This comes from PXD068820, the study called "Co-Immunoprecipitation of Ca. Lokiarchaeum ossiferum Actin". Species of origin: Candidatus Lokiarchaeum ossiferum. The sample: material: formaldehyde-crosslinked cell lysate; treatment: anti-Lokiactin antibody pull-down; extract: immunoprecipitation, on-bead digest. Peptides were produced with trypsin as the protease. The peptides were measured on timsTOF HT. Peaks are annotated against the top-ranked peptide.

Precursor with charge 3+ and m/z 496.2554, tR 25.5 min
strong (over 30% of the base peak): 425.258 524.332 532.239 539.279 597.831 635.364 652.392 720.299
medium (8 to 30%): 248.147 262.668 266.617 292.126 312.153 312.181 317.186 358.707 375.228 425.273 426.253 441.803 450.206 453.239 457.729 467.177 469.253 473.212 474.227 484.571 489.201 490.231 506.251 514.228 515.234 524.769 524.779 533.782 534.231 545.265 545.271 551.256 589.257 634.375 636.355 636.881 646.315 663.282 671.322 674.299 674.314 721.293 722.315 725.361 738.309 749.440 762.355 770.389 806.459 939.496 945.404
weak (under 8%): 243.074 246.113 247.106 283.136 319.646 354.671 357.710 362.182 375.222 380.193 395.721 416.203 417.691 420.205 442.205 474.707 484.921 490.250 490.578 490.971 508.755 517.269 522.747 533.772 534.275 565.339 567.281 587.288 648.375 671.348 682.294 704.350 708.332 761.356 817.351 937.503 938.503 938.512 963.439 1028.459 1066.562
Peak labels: 312.181 (y2 +HR), 425.258 (y3 +I), 524.332 (y4 +V), 262.668 (y4^2), 652.392 (y5 +Q), 749.440 (y6 +P), 375.222 (y6^2), 806.459 (y7 +G), 937.503 (y8 +M), 469.253 (y8^2), 1066.562 (y9 +E), 533.772 (y9^2), 597.831 (y10^2 +K), 453.239 (y11^3 +Y), 738.309 (b6), 963.439 (b8 +PQ), 635.364 (y5-NH3), 524.769 (y9-H2O^2), 532.239 (b4-H2O), 663.282 (b5-H2O), 720.299 (b6-H2O), 721.293 (b6-NH3), 817.351 (b7-H2O), 945.404 (b8-H2O), 473.212 (b8-H2O^2), 522.747 (b9-H2O^2), 490.250 (precursor-H2O^3), 490.578 (precursor-NH3^3), 534.275 (y9^2 iso1), 938.503 (y8 iso1), 938.512 (y8 iso1)
Peptide: EYKEMGPQVIHR (99%)
Elemental formula: C65H103N19O19S
Intensity explained: 49%
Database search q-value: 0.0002
Observed mass: 1485.744 Da
Probable co-eluting peptide: SRTEAESWYQTK (3+), giving 474.227 (b4), 539.279 (y4), 545.265 (b5), 674.314 (b6), 725.361 (y5)